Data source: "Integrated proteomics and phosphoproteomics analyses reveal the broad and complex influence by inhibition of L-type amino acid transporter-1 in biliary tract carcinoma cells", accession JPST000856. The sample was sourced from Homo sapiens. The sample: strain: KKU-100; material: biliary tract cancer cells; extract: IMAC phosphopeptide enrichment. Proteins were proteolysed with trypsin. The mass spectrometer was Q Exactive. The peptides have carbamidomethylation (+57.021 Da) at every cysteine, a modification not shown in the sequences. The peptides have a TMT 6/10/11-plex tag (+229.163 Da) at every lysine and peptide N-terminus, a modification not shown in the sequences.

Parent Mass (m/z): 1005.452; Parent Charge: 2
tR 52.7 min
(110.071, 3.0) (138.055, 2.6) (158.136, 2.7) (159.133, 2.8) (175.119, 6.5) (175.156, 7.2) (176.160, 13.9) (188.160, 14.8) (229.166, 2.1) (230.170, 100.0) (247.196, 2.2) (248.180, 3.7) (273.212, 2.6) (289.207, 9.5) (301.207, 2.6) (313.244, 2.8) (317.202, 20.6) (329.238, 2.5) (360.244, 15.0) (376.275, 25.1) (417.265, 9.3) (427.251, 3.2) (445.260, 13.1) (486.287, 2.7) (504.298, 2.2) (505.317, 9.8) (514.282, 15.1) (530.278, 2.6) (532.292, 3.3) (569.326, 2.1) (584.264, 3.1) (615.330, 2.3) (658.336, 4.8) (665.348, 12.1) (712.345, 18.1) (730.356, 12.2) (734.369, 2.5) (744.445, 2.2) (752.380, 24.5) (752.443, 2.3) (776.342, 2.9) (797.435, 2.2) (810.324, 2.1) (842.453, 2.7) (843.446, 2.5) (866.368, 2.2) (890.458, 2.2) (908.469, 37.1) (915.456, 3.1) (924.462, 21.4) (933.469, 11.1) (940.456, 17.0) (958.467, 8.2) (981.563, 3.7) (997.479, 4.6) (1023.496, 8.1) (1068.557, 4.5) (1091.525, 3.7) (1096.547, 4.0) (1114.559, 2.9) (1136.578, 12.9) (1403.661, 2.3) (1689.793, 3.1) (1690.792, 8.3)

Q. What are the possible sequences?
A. SQS[+79.9663]M[+15.9949]DIDGVSCEK
Estimated probability: 99%
Alternative assignments: n/a

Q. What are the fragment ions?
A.
m/z 230.170: cleaved tag
m/z 289.207: a_1
m/z 317.202: b_1
m/z 376.275: y_1
m/z 417.265: a_2
m/z 427.251: b_2-H2O
m/z 445.260: b_2
m/z 505.317: y_2
m/z 514.282: b_3-H3PO4
m/z 584.264: a_3
m/z 665.348: y_3
m/z 734.369: y_4-H2O
m/z 752.380: y_4
m/z 776.342: b_5-H3PO4
m/z 810.324: b_5-CH4SO
m/z 890.458: y_6-H2O
m/z 908.469: y_6
m/z 1023.496: y_7
m/z 1136.578: y_8